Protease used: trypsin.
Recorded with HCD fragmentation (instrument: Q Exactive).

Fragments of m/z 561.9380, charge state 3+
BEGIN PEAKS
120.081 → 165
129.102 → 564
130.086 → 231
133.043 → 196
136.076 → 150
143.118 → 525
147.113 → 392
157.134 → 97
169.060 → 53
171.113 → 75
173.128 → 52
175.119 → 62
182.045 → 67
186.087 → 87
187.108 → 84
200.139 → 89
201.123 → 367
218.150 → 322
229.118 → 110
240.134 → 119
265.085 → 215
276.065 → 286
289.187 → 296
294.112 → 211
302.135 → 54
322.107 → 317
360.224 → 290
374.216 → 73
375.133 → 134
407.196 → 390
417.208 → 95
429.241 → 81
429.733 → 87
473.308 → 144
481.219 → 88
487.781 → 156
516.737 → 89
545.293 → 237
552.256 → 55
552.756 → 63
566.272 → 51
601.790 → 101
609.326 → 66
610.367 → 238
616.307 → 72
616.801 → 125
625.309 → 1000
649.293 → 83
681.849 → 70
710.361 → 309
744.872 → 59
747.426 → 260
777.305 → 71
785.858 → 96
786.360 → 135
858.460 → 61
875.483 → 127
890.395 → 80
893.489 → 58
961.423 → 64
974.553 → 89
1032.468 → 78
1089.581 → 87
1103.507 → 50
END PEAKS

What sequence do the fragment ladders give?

A neutral mass of 1682.792 Da follows from the precursor at m/z 561.9380 with charge 3+.

y ladder from the C-terminus, baseline water + proton = 19.018:
y1 147.113: +128.095 = K
y2 218.150: +71.037 = A
y3 289.187: +71.037 = A
y4 360.224: +71.037 = A
y5 473.308: +113.084 = L/I
y6 610.367: +137.059 = H
y7 747.426: +137.059 = H
y8 875.483: +128.057 = Q
y9 974.553: +99.070 = V
y10 1089.581: +115.028 = D
From the last y ion to the whole peptide (MH+): 594.22 = a gap that this step does not resolve

b-ion ladder, read starting at the N-terminus, from a single proton (1.007):
b 265.085: +264.078 = a gap that this step does not resolve
b 322.107: +57.022 = G

Between the cleavages of b 322.107 and y 1089.581, by the precursor mass: 273.12 = a gap that could be C(+57.02) + L/I, or S + W

These steps get as far as [264.078 Da]G[273.12 Da]DVQHHLAAAK, leaving the gaps open. I and L are not distinguished.

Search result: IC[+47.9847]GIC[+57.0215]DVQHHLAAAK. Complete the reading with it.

IC[+47.9847] weighs 264.078, for the gap of 264.078.
IC[+57.0215] weighs 273.115, for the gap of 273.12.
Its calculated mass is 1682.787 Da, and the precursor gives 1682.792.

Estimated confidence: probable
Explained peaks:
* 129.10 = y1-H2O
* 130.09 = y1-NH3
* 133.04 = Imm-C(cam)
* 143.12 = internal-GI-CO
* 147.11 = y1
* 171.11 = internal-GI
* 200.14 = y2-H2O
* 201.12 = y2-NH3
* 218.15 = y2
* 265.09 = b2
* 276.07 = internal-C[+57.0215]D
* 289.19 = y3
* 294.11 = a3
* 322.11 = b3
* 360.22 = y4
* 374.22 = y7^2
* 375.13 = internal-C[+57.0215]DV
* 429.73 = y8-NH3^2
* 473.31 = y5
* 487.78 = y9^2
* 545.29 = y10^2
* 610.37 = y6
* 616.31 = y11-H2O^2
* 616.80 = y11-NH3^2
* 625.31 = y11^2
* 681.85 = y12^2
* 710.36 = y13^2
* 747.43 = y7
* 785.86 = y14^2
* 786.36 = y14^2+i
* 858.46 = y8-NH3
* 875.48 = y8
* 974.55 = y9
* 1089.58 = y10